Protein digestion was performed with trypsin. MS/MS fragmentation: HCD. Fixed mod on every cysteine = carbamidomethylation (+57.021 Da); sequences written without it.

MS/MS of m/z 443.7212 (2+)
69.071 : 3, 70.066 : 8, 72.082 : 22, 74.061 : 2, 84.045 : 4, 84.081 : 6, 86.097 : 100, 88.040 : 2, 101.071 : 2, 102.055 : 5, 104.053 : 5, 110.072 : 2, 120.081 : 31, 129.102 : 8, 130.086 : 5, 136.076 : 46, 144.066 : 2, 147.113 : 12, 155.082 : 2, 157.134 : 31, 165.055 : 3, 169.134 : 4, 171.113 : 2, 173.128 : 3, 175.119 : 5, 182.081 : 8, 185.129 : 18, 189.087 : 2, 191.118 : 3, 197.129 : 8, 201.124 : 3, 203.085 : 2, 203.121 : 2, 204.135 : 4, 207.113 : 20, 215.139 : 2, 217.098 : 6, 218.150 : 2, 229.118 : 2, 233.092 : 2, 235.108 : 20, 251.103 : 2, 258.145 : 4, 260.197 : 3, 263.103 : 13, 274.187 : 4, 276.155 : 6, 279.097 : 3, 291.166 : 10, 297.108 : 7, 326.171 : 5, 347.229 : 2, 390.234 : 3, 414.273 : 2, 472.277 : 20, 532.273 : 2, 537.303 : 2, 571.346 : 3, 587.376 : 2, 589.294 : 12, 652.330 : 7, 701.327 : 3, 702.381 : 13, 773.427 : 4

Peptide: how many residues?
8 residues.

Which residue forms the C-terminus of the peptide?
Lysine (K).

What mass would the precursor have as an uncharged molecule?
Subtract 1.00728 from the m/z and multiply the result by 2: 885.428 Da.

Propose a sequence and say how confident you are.
AYDFVSGK (prob. 0.99)

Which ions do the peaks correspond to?
72.082: Imm-V | 84.081: Imm-K-17 | 88.040: Imm-D | 120.081: Imm-F | 129.102: y_1-18 | 130.086: y_1-17 | 136.076: Imm-Y | 147.113: y_1 | 204.135: y_2 | 207.113: a_2 | 217.098: b_2-18 | 235.108: b_2 | 291.166: y_3 | 390.234: y_4 | 537.303: y_5 | 652.330: y_6
Another precursor seems to contribute: IAMVPVEK (2+, m/z 443.76): 185.129: b_2 | 276.155: y_2 | 472.277: y_4 | 571.346: y_5 | 702.381: y_6 | 773.427: y_7